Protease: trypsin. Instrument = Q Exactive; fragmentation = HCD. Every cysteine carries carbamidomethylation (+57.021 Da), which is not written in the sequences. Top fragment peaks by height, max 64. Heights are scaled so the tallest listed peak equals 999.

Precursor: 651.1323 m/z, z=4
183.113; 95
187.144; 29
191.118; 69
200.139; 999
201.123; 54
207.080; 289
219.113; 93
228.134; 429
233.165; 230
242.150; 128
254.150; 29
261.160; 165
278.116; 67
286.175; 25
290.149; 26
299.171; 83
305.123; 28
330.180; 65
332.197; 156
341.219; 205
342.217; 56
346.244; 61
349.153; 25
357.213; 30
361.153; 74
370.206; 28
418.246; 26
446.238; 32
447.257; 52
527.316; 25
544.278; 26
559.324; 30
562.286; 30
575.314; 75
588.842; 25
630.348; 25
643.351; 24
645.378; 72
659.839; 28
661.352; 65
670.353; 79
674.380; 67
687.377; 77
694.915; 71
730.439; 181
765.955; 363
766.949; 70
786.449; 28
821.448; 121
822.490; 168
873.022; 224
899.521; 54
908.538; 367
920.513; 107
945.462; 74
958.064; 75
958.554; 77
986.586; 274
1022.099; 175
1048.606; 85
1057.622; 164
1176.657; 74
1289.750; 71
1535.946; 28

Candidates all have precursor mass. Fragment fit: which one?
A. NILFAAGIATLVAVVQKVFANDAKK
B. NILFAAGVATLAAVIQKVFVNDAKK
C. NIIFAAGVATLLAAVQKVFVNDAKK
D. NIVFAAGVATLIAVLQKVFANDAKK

The answer is B. Tally of matched b and y ions: 10 for A, 26 for B, 22 for C and 4 for D.

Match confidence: very strong
Fragment annotation: 191.12 internal FA-CO, 200.14 a2, 219.11 internal FA, 228.13 b2, 233.17 internal LF-CO, 242.15 internal IQ, 261.16 internal LF, 286.18 internal ATL, 290.15 internal FAA, 299.17 internal AAGV, 332.20 internal LFA, 341.22 b3, 346.24 y3, 357.21 internal ATLA, 559.32 b5, 575.31 y5, 588.84 y10 2+, 645.38 y11 2+, 670.35 b7-NH3, 674.38 y6, 687.38 b7, 694.92 y12 2+, 730.44 y13 2+, 765.96 y14 2+, 786.45 b8, 821.45 y7, 822.49 y15 2+, 873.02 y16 2+, 899.52 y17-H2O 2+, 908.54 y17 2+, 920.51 y8, 958.06 y18 2+, 958.55 b10, 986.59 y19 2+, 1022.10 y20 2+, 1048.61 y9, 1057.62 y21 2+, 1176.66 y10, 1289.75 y11